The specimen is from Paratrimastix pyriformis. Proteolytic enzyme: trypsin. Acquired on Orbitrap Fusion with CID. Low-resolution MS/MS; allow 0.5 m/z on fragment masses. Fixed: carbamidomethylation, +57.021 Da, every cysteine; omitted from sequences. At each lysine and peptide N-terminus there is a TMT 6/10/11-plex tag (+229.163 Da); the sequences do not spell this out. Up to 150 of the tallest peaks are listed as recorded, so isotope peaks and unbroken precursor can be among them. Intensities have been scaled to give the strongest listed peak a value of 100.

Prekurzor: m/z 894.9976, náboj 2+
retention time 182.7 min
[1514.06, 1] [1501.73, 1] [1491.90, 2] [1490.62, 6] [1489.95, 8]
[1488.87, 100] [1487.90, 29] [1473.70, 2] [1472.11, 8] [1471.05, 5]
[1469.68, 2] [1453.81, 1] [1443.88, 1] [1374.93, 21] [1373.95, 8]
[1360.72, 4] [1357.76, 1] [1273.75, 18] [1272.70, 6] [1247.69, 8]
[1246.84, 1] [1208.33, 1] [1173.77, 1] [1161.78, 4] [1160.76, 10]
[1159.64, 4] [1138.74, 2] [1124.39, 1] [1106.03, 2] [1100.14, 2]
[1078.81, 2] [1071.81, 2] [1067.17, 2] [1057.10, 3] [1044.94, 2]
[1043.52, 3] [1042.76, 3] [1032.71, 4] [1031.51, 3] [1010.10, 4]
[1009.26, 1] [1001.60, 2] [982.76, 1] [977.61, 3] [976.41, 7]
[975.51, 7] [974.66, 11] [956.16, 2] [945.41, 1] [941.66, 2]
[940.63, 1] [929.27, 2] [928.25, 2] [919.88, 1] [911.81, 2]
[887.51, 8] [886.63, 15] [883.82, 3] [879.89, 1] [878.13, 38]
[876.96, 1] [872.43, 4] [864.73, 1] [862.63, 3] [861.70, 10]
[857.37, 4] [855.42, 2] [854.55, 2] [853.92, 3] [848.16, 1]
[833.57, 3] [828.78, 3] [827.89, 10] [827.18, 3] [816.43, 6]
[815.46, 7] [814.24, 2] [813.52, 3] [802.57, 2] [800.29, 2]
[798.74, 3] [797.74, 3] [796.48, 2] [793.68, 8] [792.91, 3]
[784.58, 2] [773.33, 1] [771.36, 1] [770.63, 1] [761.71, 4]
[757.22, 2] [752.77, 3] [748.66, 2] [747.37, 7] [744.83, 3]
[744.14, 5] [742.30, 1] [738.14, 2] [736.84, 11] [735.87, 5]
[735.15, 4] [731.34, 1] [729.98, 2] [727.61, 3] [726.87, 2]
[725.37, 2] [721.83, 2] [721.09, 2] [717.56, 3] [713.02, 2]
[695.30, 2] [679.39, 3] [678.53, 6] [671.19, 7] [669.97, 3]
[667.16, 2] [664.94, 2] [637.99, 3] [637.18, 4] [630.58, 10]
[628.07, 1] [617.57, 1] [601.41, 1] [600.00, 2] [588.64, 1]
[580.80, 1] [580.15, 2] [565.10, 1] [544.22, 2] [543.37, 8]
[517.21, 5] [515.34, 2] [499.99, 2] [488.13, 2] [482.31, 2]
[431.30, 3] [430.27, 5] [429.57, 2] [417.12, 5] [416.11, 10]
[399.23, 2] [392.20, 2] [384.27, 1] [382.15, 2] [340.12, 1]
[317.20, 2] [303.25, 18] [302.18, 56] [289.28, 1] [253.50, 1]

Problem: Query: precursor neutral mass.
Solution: The expression (m/z − 1.00728) × 2 evaluates to 1787.981 Da.

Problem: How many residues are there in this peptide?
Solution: Its length is 14 residues.

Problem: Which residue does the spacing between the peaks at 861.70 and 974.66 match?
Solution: A difference of 112.96 is observed; it matches leucine or isoleucine (L/I), residue mass 113.08.

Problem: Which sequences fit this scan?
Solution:
- SLIGFNLGQLTNPW | 99%

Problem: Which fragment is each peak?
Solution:
ion	m/z
y2	302.18
b12	1487.90
b7	974.66
b6	861.70
y3	416.11
y5	630.58
b11	1373.95
b3	543.37
b5	747.37
y7	815.46
b7 13C	975.51
b10	1272.70
y4	517.21
b2	430.27
b9	1159.64
b6 13C	862.63
a6	833.57
b1	317.20
b3 13C	544.22

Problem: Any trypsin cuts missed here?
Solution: No missed sites.

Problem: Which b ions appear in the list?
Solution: b1, b2, b3, b5, b6, b7, b9, b10, b11 and b12.